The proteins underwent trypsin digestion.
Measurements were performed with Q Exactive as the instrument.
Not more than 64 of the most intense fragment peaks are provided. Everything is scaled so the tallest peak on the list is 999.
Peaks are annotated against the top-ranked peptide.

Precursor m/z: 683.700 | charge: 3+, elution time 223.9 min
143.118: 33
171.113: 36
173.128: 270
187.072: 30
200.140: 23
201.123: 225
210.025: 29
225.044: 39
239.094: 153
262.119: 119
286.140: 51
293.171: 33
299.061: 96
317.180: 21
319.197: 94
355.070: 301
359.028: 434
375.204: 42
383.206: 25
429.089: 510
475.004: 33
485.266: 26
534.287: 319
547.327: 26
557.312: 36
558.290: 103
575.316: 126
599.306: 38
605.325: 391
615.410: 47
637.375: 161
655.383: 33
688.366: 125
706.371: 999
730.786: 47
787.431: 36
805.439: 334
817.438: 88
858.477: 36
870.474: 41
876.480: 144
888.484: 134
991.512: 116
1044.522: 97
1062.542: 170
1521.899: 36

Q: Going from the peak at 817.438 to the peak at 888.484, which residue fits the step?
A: Gap 71.046: alanine (A), residue mass 71.037.

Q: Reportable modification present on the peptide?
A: No, nothing to report.

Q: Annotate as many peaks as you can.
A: y3 = 319.197, y5 = 534.287, y6 = 605.325, y7 = 706.371, y8 = 805.439, y9 = 876.480, y10 = 991.512, y11 = 1062.542, b2 = 201.123, b5 = 575.316, b7 = 817.438, b8 = 888.484, y7-H2O = 688.366, y8-H2O = 787.431, y11-H2O = 1044.522, b5-H2O = 557.312, b5-NH3 = 558.290, b8-H2O = 870.474, a2 = 173.128, a5 = 547.327, int AV-CO = 143.118, int AV = 171.113, int AD = 187.072, int FN = 262.119, int VAD = 286.140, int LFN = 375.204

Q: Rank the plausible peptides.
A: SLFNIIEAVADAVTASQATK [firm]

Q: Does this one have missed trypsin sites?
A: No site was missed.

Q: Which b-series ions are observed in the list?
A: b2, b5, b7 and b8.

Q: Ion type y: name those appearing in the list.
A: y3, y5, y6, y7, y8, y9, y10 and y11.

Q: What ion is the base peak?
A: At m/z 706.371 the ion is y7, which denotes the last 7 residues (TASQATK), charge 1+.